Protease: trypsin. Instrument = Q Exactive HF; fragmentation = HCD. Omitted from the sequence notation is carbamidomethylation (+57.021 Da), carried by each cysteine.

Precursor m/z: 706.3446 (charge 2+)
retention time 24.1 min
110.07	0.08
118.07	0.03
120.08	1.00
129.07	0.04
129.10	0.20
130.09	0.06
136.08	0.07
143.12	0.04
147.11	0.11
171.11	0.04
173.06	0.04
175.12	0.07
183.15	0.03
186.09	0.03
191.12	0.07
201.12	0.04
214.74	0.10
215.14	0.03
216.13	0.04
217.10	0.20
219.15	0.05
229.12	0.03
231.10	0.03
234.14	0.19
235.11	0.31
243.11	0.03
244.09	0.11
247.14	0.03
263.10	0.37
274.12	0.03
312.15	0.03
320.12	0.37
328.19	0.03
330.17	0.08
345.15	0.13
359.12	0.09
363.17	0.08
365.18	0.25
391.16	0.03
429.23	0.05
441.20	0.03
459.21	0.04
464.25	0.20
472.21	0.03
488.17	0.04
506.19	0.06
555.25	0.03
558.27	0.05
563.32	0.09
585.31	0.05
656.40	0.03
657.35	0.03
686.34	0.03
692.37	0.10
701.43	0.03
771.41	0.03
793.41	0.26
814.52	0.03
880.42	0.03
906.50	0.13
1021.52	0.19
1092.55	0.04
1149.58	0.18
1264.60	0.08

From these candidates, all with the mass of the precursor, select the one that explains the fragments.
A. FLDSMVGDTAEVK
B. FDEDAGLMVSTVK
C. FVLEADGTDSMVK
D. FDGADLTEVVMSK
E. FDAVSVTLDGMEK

It's D: FDGADLTEVVMSK. Matched b and y ions stand at 2 for A, 4 for B, 4 for C, 16 for D and 4 for E.

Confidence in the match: very high, 99%
Explained peaks:
- Imm-F, 120.08
- int. GA, 129.07
- y1-H2O+, 129.10
- y1-NH3+, 130.09
- y1+, 147.11
- int. DG, 173.06
- int. DL-CO, 201.12
- int. LT, 215.14
- y2-H2O+, 216.13
- int. DL, 229.12
- int. TE, 231.10
- y2+, 234.14
- a2+, 235.11
- int. DGA, 244.09
- b2+, 263.10
- int. DLT-H2O, 312.15
- b3+, 320.12
- int. EVV, 328.19
- int. DLT, 330.17
- int. DGAD, 359.12
- a4+, 363.17
- y3+, 365.18
- b4+, 391.16
- int. TEVV, 429.23
- y4+, 464.25
- b5+, 506.19
- y5+, 563.32
- y6+, 692.37
- y7+, 793.41
- y8+, 906.50
- y9+, 1021.52
- y10+, 1092.55
- y11+, 1149.58
- y12+, 1264.60